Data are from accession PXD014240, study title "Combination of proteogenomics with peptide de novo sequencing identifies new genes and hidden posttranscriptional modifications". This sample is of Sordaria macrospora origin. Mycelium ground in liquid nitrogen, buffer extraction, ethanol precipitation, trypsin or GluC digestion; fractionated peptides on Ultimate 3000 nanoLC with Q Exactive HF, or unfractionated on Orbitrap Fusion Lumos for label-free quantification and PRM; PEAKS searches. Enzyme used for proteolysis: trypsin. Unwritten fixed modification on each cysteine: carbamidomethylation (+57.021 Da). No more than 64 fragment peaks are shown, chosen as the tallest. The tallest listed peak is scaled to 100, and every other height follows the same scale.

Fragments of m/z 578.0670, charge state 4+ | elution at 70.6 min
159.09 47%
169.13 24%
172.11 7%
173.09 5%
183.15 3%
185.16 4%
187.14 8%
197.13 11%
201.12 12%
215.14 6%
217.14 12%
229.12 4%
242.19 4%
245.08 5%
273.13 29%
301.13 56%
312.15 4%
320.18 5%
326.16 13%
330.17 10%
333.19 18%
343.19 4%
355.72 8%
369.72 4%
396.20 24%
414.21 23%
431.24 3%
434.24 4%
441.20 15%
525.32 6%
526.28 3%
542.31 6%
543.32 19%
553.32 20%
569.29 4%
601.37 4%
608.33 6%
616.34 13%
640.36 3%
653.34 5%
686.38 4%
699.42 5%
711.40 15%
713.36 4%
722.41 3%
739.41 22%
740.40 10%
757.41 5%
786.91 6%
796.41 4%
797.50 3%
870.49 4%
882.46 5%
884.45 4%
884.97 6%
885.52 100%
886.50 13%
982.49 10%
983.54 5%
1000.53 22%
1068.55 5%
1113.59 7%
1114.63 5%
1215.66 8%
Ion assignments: 169.13 is int(PV-CO), 187.14 is int(LT-CO), 197.13 is int(PV), 201.12 is int(VE-CO), 215.14 is int(LT), 229.12 is int(VE), 242.19 is int(LK), 245.08 is int(ED), 273.13 is a(2), 301.13 is b(2), 312.15 is int(DLT-H2O), 320.18 is b(5)++, 330.17 is int(DLT), 333.19 is y(2), 343.19 is int(WR), 369.72 is b(6)++, 396.20 is b(3)-H2O, 414.21 is b(3), 434.24 is b(7)++, 441.20 is int(PVED), 542.31 is b(4), 543.32 is y(4), 553.32 is int(WRPL), 699.42 is y(5), 885.52 is y(6), 982.49 is b(8), 1000.53 is y(7)
Suggested sequence: HYLKPVEDLTLDWRPLWK
Assignment confidence: almost certain
Calculated mass: 2308.2368 Da
Precursor error: +0.9 ppm
Share of listed intensity explained: 62%
Cleavages seen: 12 of 17
Source protein: Uncharacterized protein (SMACR_03336, A0A8S8ZG01)
Protein positions: 159-176
Organism: Sordaria macrospora
Stretches of unproven order: H1-Y2, L9-L11, P15-L16, W17-K18